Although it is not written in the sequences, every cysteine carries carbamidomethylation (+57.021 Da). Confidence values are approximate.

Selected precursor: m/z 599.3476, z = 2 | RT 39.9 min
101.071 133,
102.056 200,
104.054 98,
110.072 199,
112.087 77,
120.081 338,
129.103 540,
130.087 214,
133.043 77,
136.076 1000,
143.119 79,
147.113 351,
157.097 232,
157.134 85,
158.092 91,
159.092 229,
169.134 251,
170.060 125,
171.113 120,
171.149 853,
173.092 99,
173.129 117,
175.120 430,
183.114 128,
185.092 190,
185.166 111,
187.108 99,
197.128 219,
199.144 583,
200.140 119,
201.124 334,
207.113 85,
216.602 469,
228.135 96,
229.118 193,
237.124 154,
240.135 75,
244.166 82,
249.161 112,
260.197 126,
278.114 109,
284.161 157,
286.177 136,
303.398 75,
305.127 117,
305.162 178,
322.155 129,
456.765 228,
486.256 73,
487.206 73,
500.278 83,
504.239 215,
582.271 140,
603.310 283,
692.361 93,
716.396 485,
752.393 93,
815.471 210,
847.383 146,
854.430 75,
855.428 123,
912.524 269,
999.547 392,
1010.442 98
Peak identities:
- y1, 147.11
- y4, 504.24
- y5, 603.31
- y6, 716.40
- y7, 815.47
- y8, 912.52
- y8^2, 456.77
- y9, 999.55
- y9^2, 500.28
- b2, 199.14
- b3, 286.18
- y1-H2O, 129.10
- y1-NH3, 130.09
- a2, 171.15
- VSP internal, 284.16
- imm. E, 102.06
Ranking:
  VVSPVLVNNEK (99%)
PTMs: none; Monoisotopic mass: 1196.6765 Da; Mass error: +3.5 ppm; Share of listed intensity explained: 40%; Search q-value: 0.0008; Measured neutral mass: 1196.681 Da

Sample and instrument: The protease used was trypsin. Method used for fragmentation: HCD.